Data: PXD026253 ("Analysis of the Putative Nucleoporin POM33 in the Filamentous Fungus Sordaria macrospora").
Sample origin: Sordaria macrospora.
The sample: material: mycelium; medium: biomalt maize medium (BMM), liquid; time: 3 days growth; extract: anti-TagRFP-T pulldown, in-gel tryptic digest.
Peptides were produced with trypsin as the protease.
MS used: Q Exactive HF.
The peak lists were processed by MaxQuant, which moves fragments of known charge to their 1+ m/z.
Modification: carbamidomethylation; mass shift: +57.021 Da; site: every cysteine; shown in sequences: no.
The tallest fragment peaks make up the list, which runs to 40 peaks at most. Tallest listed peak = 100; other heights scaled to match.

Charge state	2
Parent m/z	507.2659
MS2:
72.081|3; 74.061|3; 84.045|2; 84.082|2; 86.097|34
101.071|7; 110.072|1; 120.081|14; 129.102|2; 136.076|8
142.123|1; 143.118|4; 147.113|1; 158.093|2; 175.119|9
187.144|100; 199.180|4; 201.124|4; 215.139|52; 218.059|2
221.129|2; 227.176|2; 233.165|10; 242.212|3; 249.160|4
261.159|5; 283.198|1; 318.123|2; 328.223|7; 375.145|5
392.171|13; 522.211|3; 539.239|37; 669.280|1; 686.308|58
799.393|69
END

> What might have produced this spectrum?
TLLFFGCR
Confidence in the match: confident, 99%

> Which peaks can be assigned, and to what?
187.144 a2; 799.393 y6; 686.308 y5; 215.139 b2; 539.239 y4; 86.097 immonium L/I; 120.081 immonium F; 392.171 y3; 233.165 internal LF-CO; 175.119 y1; 328.223 b3; 375.145 y3-NH3; 261.159 internal LF; 199.180 internal LL-CO; 522.211 y4-NH3; 74.061 a1; 318.123 y2-NH3; 227.176 internal LL; 218.059 internal GC; 158.093 y1-NH3; 669.280 y5-NH3

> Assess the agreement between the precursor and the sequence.
From the calculated m/z, 507.2655, an error of +0.8 ppm follows.